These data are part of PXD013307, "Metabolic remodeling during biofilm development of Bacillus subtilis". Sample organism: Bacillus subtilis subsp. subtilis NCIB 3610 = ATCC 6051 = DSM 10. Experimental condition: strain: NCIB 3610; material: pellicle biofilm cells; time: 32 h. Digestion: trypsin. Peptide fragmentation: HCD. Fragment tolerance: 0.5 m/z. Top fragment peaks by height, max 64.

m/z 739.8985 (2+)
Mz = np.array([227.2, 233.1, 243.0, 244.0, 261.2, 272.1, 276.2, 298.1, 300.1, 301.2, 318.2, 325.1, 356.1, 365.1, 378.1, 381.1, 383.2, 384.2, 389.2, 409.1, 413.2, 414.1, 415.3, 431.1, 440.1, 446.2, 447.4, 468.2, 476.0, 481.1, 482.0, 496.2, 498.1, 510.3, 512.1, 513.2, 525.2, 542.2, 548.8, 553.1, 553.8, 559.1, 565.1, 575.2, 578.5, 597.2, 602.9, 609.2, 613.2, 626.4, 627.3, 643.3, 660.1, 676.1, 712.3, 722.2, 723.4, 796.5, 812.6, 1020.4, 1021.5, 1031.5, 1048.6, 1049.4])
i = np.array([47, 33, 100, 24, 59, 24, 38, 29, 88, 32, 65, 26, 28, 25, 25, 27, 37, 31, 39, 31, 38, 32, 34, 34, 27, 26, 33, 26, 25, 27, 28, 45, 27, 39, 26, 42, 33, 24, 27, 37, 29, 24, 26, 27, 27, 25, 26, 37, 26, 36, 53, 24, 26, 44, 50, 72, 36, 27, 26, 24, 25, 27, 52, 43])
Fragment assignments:
ion	m/z
y3	318.2
y2	261.2
b10	1048.6
b2	227.2
b10 13C	1049.4
b6	626.4
y4	431.1
b10-NH3	1031.5
Possible sequences: {"LLGNEVFGAFLGEL": "90%"}
Monoisotopic mass: 1477.7817 Da
Precursor error: +0.5 ppm
Backbone bonds with an ion: 5 of 13
Protein match: Heme chaperone HemW (hemW, P54304)
Organism: Bacillus subtilis
Precursor neutral mass: 1477.782 Da
Order not fixed by the main ion series: G3-V6, F7-F10, E13-L14